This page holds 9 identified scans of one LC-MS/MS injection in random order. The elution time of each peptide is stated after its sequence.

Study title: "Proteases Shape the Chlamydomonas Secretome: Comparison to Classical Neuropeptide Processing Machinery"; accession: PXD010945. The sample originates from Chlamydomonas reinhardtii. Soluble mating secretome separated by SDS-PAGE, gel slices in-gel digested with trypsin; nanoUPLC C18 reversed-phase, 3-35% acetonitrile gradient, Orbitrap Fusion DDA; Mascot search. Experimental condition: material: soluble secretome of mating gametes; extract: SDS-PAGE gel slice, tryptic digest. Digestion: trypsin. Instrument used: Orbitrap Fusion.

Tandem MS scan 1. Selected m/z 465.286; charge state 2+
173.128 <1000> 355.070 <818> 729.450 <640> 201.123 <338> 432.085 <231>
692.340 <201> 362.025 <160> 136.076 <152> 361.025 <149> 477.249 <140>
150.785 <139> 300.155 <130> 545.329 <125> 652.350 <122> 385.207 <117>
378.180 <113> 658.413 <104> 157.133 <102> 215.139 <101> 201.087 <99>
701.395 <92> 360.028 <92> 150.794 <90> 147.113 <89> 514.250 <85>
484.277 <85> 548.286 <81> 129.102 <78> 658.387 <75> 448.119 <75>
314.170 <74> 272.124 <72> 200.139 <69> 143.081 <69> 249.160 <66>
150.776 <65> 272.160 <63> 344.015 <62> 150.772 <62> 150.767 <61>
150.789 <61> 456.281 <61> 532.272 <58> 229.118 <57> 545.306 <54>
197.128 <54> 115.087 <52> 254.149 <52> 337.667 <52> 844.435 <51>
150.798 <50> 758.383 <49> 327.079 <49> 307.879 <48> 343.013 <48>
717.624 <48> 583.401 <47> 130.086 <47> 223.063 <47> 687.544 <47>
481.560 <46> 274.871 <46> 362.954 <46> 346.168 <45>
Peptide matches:
1. TVAIAEVVK, 0.99
Identified fragments: {"129.10": "y(1)-H2O", "130.09": "y(1)-NH3", "147.11": "y(1)", "173.13": "a(2)", "201.12": "b(2)", "254.15": "b(3)-H2O", "272.16": "b(3)", "300.16": "int(AEV)", "314.17": "int(IAE)", "385.21": "int(AIAE)", "456.28": "b(5)", "545.33": "y(5)", "658.41": "y(6)", "729.45": "y(7)"}
tR = 62.4 min

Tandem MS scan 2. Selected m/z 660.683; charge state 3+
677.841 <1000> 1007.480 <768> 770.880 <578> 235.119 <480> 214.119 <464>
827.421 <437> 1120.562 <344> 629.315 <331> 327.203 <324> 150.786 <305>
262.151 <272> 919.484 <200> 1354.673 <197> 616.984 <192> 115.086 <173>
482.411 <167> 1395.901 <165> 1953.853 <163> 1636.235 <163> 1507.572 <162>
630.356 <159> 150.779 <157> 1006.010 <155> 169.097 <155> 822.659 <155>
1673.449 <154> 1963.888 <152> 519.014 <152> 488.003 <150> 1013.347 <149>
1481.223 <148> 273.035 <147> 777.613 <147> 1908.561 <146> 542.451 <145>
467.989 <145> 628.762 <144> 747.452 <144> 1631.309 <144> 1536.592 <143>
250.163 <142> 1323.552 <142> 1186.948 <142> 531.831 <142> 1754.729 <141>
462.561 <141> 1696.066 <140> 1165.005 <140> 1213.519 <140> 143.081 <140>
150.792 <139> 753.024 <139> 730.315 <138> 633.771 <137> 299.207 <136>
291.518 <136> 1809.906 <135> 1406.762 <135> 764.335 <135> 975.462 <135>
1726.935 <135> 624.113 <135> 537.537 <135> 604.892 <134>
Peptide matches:
1. AAAILWPHIFETPAAESR, 0.99
Identified fragments: {"115.09": "a(2)", "143.08": "b(2)", "214.12": "b(3)", "262.15": "y(2)", "299.21": "a(4)", "327.20": "b(4)", "629.32": "y(11)++", "677.84": "y(12)++", "770.88": "y(13)++", "827.42": "y(14)++", "919.48": "y(16)++", "1007.48": "y(9)", "1120.56": "y(10)", "1354.67": "y(12)"}
tR = 108.4 min

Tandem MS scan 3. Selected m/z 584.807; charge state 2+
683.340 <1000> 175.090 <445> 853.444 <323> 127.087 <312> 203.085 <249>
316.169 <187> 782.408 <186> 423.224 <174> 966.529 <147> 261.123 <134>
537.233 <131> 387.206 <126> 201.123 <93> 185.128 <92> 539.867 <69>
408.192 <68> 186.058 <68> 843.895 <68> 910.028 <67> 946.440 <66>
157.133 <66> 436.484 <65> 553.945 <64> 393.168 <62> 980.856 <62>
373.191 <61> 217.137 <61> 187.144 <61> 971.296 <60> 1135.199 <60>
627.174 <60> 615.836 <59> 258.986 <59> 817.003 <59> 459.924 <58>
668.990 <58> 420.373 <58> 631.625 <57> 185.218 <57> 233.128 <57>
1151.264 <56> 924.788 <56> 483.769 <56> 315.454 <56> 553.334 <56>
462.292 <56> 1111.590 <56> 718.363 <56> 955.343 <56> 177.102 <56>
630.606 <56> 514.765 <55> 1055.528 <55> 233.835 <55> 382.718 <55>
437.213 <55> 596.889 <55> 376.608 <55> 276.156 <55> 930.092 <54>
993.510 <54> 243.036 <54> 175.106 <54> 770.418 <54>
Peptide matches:
1. AMIAVPYFEK, 0.99
Identified fragments: {"157.13": "int(IA-CO)", "175.09": "a(2)", "185.13": "int(IA)", "203.09": "b(2)", "233.13": "int(PY-CO)", "261.12": "int(PY)", "276.16": "y(2)", "316.17": "b(3)", "387.21": "b(4)", "408.19": "int(PYF)", "423.22": "y(3)", "483.77": "y(8)++", "537.23": "int(PYFE)", "683.34": "y(5)", "782.41": "y(6)", "853.44": "y(7)", "966.53": "y(8)"}
tR = 95.3 min

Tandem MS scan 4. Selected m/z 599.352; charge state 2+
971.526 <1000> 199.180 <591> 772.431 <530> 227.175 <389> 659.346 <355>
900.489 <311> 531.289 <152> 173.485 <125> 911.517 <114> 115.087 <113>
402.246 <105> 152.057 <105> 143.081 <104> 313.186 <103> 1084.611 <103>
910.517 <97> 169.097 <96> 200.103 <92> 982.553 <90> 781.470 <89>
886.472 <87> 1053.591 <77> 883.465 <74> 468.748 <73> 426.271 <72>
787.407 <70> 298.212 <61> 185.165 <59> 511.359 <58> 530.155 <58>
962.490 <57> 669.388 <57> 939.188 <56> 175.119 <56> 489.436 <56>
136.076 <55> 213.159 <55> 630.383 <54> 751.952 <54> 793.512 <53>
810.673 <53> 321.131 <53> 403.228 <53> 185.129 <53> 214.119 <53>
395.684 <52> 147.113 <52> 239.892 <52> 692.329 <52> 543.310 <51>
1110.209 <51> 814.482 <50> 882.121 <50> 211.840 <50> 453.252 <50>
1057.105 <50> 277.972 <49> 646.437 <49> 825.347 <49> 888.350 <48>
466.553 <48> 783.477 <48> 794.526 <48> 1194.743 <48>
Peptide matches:
1. ILAQLQENLR, 0.99
Identified fragments: {"175.12": "y(1)", "185.13": "int(LA)", "199.18": "a(2)", "200.10": "int(AQ)", "227.18": "b(2)", "298.21": "b(3)", "313.19": "int(LAQ)", "402.25": "y(3)", "426.27": "b(4)", "531.29": "y(4)", "659.35": "y(5)", "772.43": "y(6)", "883.47": "y(7)-NH3", "900.49": "y(7)", "971.53": "y(8)", "1084.61": "y(9)"}
tR = 73.4 min

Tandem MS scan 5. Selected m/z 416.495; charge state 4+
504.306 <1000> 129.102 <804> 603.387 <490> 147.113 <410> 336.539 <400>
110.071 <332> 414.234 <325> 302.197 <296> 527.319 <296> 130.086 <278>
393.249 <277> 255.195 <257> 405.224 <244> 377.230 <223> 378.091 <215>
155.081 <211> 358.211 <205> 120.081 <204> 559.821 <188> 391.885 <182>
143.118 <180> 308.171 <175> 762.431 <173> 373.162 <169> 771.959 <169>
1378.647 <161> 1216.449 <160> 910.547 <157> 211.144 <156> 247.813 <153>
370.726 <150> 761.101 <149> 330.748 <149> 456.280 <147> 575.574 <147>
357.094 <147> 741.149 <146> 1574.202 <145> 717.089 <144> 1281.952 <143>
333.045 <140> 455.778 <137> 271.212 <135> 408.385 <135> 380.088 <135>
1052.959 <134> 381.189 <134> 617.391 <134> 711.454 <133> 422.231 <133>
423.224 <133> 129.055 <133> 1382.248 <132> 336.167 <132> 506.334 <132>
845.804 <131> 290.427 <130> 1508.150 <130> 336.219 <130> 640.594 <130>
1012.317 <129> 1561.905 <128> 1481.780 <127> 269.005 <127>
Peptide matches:
1. LKGLDEPGLHPLFVK, 0.99
Identified fragments: {"110.07": "imm H", "120.08": "imm F", "129.10": "y(1)-H2O", "130.09": "y(1)-NH3", "147.11": "y(1)", "271.21": "a(3)", "302.20": "y(5)++", "308.17": "int(GLH)", "336.54": "y(9)+++", "358.21": "int(PLF)", "370.73": "y(6)++", "393.25": "y(3)", "405.22": "int(PGLH)", "414.23": "int(KGLD)", "455.78": "y(8)++", "456.28": "y(8)++ isotope", "504.31": "y(9)++", "506.33": "y(4)", "527.32": "b(5)", "559.82": "y(10)-H2O++", "603.39": "y(5)", "910.55": "y(8)"}
tR = 85.4 min

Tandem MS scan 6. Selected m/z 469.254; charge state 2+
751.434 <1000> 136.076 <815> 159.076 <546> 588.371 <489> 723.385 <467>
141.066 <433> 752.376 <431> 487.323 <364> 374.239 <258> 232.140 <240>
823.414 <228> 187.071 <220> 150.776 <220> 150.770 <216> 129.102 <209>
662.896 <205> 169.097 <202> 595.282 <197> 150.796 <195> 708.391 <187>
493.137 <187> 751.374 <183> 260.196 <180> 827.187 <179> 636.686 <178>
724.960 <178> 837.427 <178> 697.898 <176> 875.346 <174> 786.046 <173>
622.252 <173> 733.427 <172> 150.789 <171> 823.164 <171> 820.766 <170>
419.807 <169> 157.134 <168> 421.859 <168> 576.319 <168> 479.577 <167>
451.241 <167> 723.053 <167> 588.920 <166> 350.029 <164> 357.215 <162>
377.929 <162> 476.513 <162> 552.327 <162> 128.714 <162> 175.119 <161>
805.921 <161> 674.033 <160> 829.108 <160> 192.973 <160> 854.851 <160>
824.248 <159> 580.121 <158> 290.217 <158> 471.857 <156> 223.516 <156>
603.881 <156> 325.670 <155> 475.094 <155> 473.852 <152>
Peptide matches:
1. GEYTLNIK, 0.99
Identified fragments: {"129.10": "y(1)-H2O", "136.08": "imm Y", "159.08": "a(2)", "187.07": "b(2)", "260.20": "y(2)", "357.22": "y(3)-NH3", "374.24": "y(3)", "487.32": "y(4)", "588.37": "y(5)", "733.43": "y(6)-H2O", "751.43": "y(6)"}
tR = 59.0 min

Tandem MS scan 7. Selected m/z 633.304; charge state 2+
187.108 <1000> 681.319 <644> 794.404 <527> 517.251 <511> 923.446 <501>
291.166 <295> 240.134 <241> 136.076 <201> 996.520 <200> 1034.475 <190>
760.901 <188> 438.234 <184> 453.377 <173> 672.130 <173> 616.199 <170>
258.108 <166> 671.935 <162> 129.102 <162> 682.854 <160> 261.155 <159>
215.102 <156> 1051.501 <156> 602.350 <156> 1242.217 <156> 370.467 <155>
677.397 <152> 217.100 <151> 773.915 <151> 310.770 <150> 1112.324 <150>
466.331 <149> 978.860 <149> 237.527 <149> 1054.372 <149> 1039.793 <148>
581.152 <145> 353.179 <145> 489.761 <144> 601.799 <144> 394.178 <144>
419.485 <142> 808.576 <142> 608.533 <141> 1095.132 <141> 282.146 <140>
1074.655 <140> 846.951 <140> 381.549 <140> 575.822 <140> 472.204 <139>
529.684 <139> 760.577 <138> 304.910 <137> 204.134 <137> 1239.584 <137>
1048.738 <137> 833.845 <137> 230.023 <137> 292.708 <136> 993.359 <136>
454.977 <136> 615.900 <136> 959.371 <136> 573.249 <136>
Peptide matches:
1. DVQEINEFSGK, 0.99
Identified fragments: {"129.10": "y(1)-H2O", "187.11": "a(2)", "204.13": "y(2)", "215.10": "b(2)", "291.17": "y(3)", "438.23": "y(4)", "472.20": "b(4)", "517.25": "y(9)-H2O++", "681.32": "y(6)", "794.40": "y(7)", "923.45": "y(8)", "1034.48": "y(9)-NH3", "1051.50": "y(9)"}
tR = 57.9 min

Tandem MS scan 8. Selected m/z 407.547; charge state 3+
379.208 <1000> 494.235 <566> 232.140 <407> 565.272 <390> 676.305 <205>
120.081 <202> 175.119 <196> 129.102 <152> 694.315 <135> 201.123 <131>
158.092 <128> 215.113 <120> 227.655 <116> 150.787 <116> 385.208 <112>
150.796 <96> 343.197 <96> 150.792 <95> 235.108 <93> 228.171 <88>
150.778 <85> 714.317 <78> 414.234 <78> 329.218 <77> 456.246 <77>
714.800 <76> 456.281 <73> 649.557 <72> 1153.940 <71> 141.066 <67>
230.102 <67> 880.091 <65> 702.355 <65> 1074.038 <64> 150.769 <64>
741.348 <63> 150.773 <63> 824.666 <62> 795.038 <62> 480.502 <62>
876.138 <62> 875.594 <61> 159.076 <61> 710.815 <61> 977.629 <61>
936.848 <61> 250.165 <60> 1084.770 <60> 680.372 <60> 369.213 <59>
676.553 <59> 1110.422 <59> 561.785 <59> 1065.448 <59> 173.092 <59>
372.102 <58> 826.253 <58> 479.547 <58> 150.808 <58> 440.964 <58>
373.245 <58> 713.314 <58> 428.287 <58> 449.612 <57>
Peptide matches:
1. VKDIAEADFGR, 0.98
Identified fragments: {"120.08": "imm F", "158.09": "y(1)-NH3", "175.12": "y(1)", "215.11": "y(2)-NH3", "228.17": "b(2)", "232.14": "y(2)", "343.20": "b(3)", "379.21": "y(3)", "385.21": "int(IAEA)", "428.29": "a(4)", "456.28": "b(4)", "494.24": "y(4)", "565.27": "y(5)", "676.31": "y(6)-H2O", "694.32": "y(6)"}
tR = 50.5 min

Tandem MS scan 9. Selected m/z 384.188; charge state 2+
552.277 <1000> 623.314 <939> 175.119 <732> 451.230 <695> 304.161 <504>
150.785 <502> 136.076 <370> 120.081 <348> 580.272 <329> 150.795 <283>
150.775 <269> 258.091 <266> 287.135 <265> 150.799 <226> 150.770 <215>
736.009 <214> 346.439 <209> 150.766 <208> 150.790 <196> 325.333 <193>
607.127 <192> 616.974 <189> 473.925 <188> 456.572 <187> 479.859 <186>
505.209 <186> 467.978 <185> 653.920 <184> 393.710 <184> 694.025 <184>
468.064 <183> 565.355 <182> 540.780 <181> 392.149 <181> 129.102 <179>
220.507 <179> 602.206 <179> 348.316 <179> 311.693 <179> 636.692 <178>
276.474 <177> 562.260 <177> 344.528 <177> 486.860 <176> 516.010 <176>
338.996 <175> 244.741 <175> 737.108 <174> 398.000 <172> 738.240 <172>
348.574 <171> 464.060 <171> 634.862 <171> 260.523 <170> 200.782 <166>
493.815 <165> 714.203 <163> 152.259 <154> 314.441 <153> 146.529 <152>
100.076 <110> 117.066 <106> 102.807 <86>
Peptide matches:
1. GSATFER, 0.99
Identified fragments: {"117.07": "a(2)", "120.08": "imm F", "175.12": "y(1)", "287.14": "y(2)-NH3", "304.16": "y(2)", "451.23": "y(3)", "552.28": "y(4)", "623.31": "y(5)"}
tR = 20.5 min